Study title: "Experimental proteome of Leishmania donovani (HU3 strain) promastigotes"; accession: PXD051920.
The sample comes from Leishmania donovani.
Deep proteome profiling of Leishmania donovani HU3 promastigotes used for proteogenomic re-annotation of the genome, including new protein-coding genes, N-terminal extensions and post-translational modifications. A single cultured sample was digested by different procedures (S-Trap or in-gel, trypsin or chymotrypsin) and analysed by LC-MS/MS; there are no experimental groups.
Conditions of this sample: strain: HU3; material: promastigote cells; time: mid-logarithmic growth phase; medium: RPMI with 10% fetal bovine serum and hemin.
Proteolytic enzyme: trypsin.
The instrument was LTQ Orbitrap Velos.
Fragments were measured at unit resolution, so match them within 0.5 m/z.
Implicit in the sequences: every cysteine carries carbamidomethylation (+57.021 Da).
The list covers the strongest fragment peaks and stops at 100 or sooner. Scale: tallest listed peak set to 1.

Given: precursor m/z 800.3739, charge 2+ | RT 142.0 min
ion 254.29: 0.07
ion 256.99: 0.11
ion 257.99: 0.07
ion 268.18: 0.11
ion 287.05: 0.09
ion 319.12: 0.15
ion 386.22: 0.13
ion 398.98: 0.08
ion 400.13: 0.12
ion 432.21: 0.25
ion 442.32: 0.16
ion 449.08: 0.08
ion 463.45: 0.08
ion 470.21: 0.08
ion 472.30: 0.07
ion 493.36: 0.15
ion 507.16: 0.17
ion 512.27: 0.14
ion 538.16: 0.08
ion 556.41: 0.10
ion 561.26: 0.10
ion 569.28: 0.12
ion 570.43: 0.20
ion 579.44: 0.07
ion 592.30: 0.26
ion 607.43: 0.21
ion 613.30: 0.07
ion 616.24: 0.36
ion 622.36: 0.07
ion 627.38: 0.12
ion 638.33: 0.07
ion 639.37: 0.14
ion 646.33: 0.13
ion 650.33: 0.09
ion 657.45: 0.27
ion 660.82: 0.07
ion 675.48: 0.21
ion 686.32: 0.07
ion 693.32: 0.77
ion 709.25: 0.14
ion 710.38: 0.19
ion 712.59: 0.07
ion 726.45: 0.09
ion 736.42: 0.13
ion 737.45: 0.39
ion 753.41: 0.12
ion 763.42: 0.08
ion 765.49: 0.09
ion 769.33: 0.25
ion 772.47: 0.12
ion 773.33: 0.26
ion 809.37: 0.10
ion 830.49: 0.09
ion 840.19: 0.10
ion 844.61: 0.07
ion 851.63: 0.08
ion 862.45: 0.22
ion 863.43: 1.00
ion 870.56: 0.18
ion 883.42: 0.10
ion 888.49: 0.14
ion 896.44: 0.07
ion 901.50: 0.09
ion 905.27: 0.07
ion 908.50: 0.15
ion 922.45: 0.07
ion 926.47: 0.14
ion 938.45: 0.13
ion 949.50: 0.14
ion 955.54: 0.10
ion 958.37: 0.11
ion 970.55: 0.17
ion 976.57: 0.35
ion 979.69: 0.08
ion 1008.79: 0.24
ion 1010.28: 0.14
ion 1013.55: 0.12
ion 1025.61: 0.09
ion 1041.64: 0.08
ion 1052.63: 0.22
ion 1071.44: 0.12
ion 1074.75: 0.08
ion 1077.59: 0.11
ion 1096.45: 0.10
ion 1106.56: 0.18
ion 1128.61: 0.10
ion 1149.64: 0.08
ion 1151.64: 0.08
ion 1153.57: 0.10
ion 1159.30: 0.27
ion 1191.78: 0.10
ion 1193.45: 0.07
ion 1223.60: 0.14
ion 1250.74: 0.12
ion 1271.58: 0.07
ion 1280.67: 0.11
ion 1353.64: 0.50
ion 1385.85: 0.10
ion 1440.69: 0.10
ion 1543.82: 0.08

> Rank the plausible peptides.
FVCGCLGITSWDGK
Confidence: near certain, 99%
Other contenders: none

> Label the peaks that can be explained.
y3 319.12
y5 592.30
y6 693.32
y8 863.43
y9 976.57
y12 1353.64
b6 737.45
b10-H2O 1077.59

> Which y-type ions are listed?
y3, y5, y6, y8, y9 and y12.

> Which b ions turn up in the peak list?
b6.

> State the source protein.
Eukaryotic translation initiation factor 2 alpha subunit family protein (CGC20_27235, A0A504XWF1), residues 105 to 118 (other genes whose proteins hold it: 5).